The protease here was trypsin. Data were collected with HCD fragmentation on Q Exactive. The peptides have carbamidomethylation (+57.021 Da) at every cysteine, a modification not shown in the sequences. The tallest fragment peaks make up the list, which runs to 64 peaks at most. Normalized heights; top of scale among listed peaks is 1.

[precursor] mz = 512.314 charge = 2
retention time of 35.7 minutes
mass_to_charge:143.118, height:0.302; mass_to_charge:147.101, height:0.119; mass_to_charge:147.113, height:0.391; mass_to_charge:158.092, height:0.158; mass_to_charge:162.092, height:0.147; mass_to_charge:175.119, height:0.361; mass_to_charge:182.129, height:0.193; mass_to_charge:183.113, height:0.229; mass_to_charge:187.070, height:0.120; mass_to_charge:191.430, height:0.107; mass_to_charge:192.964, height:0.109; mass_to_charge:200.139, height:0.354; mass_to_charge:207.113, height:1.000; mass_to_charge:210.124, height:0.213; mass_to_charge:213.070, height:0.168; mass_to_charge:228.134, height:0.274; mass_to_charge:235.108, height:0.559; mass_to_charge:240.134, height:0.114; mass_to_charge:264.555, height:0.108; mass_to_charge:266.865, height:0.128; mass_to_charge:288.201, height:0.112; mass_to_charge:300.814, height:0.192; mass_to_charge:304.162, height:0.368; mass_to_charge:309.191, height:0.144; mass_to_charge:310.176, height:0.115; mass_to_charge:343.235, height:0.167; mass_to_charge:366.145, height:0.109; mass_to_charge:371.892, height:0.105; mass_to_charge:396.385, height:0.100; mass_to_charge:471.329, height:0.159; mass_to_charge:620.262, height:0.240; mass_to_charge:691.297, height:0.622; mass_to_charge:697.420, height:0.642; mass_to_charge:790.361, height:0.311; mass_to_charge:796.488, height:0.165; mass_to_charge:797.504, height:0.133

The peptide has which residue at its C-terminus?
Lysine, K.

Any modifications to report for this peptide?
No, nothing to report.

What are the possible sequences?
QVVPEKPVK
Estimated confidence: high

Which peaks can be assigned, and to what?
147.113 y(1), 200.139 a(2), 210.124 b(2)-H2O, 228.134 b(2), 309.191 b(3)-H2O, 310.176 b(3)-NH3, 343.235 y(3), 471.329 y(4), 697.420 y(6), 796.488 y(7)

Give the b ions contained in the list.
b2.

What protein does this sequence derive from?
Activated RNA polymerase II transcriptional coactivator p15 (Sub1, Q63396), residues 30 to 38 (shared; other genes: 1).

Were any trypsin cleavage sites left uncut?
The peptide contains none.

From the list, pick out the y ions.
y1, y3, y4, y6 and y7.